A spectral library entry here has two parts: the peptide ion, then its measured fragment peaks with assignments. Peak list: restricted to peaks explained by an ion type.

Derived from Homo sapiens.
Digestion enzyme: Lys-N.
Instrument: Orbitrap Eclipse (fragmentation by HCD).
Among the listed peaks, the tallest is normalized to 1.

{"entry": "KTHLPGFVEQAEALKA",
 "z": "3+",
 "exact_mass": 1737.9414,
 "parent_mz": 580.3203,
 "peaks": [[120.08,0.853,"imm. F"],[155.08,0.145,"internal-PG"],[172.11,0.260,"internal-QA-CO"],[200.10,0.105,"internal-QA"],[201.09,0.247,"internal-AE"],[201.12,0.229,"y(2)-NH3"],[218.15,0.659,"y(2)"],[223.15,0.165,"internal-HL-CO"],[239.11,0.121,"internal-TH"],[242.19,0.271,"internal-LK"],[251.15,0.180,"internal-HL"],[272.12,0.383,"internal-AEA"],[302.15,0.181,"internal-PGF"],[331.23,0.153,"y(3)"],[356.70,0.174,"y(7)-H2O^2"],[391.22,0.686,"b(7)^2"],[401.22,0.207,"internal-PGFV"],[402.27,0.227,"y(4)"],[440.75,0.290,"b(8)^2"],[452.30,0.148,"a(4)"],[480.29,0.603,"b(4)"],[505.28,0.198,"b(9)^2"],[530.26,0.108,"internal-PGFVE"],[531.31,0.363,"y(5)"],[569.30,0.218,"b(10)^2"],[602.35,0.469,"y(6)"],[630.33,0.123,"y(12)^2"],[669.35,0.140,"b(12)^2"],[704.86,0.165,"b(13)^2"],[713.38,0.221,"y(7)-NH3"],[730.41,0.266,"y(7)"],[753.44,0.283,"a(7)"],[781.43,1.000,"b(7)"],[859.45,0.607,"y(8)"],[880.51,0.288,"b(8)"],[1009.54,0.177,"b(9)"]]}
ID confidence: 99%

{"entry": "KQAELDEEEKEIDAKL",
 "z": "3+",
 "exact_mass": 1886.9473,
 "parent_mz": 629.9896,
 "peaks": [[120.08,0.248,"b(2)-H2O^2"],[132.10,0.326,"y(1)"],[239.15,0.360,"b(2)-H2O"],[240.13,0.753,"b(2)-NH3"],[260.20,0.674,"y(2)"],[331.23,0.973,"y(3)"],[457.24,0.242,"b(4)"],[486.25,0.199,"internal-KEID"],[570.32,0.301,"b(5)"],[602.31,0.247,"y(10)^2"],[624.31,0.780,"precursor-NH3^3"],[651.30,0.248,"y(11)-NH3^2"],[656.80,0.194,"b(11)-NH3^2"],[665.31,0.290,"b(11)^2"],[685.35,0.684,"b(6)"],[688.38,0.354,"y(6)"],[721.85,0.286,"b(12)^2"],[770.84,0.198,"b(13)-NH3^2"],[779.36,1.000,"b(13)^2"],[780.88,0.209,"y(13)^2"],[814.40,0.591,"b(7)"],[814.88,0.220,"b(14)^2"],[871.42,0.241,"y(15)-H2O^2"],[871.91,0.387,"y(15)-NH3^2"],[943.43,0.606,"b(8)"],[1055.45,0.211,"b(9)-NH3"],[1072.49,0.714,"b(9)"],[1318.63,0.212,"y(11)"]]}
ID confidence: 99%